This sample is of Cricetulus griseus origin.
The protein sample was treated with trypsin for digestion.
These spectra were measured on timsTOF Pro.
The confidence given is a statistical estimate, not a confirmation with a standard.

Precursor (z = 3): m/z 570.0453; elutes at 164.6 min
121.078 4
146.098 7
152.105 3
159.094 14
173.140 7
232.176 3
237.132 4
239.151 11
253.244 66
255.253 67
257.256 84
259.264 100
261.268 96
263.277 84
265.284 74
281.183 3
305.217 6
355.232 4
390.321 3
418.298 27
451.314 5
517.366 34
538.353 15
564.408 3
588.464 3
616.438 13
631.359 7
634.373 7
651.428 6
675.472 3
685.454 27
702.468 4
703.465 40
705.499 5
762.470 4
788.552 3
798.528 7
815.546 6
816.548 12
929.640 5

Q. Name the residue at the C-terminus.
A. Lysine, written K.

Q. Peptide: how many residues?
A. Length: 10 residues.

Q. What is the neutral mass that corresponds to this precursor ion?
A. 1707.114 Da, obtained as 3 × (m/z − 1.00728).

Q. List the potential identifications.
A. [TMTpro]-LVVSLLQLSK[TMTpro]
Match probability: 99%
Lower-ranked matches: n/a

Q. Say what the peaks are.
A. 451.31 -> y(1) +K[TMTpro], 538.35 -> y(2) +S, 651.43 -> y(3) +L, 418.30 -> b(1) +[TMTpro]-L, 517.37 -> b(2) +V, 616.44 -> b(3) +V, 703.47 -> b(4) +S, 816.55 -> b(5) +L, 929.64 -> b(6) +L, 762.47 -> y(4)-NH3, 685.45 -> b(4)-H2O, 798.53 -> b(5)-H2O, 675.47 -> a(4), 788.55 -> a(5), 355.23 -> internal-LLQ